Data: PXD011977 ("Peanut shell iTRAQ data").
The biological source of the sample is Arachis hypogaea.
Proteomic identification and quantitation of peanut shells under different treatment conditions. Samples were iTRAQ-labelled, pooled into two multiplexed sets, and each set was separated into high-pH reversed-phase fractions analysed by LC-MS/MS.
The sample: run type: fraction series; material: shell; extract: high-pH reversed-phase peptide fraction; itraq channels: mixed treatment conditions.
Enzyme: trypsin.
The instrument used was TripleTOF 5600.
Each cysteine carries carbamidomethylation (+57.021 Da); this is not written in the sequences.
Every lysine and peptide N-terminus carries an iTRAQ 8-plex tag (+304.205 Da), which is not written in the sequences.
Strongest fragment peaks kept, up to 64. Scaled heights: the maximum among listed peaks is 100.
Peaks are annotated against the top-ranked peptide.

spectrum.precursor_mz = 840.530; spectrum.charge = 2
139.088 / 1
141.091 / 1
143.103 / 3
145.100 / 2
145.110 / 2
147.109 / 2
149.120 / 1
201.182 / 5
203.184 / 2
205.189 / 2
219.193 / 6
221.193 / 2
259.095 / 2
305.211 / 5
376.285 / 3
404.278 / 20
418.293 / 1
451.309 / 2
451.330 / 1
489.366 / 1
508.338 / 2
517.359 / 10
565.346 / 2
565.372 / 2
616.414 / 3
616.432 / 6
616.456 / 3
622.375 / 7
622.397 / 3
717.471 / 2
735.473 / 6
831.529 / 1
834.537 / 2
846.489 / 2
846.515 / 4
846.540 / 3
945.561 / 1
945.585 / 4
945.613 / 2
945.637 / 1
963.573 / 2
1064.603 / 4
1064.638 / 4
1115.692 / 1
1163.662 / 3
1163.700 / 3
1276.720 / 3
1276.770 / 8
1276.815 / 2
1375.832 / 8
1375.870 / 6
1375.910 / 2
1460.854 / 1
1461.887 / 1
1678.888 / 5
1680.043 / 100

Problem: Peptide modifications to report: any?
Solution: The answer is no.

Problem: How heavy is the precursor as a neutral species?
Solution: M = (m/z − 1.00728) × 2 = 1679.045 Da.

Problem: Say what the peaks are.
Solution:
451.309 y1
508.338 y2
565.372 y3
622.375 y4
735.473 y5
834.537 y6
963.573 y7
1064.638 y8
1163.700 y9
1276.770 y10
404.278 b1
517.359 b2
616.432 b3
717.471 b4
846.515 b5
945.585 b6
1115.692 b8
945.561 y7-H2O
376.285 a1
489.366 a2
831.529 parent-H2O++
1680.043 parent
305.211 intact tag

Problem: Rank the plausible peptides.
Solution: VIVTEVLGGGK
Probability correct: 0.99

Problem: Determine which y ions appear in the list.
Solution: y1, y2, y3, y4, y5, y6, y7, y8, y9 and y10.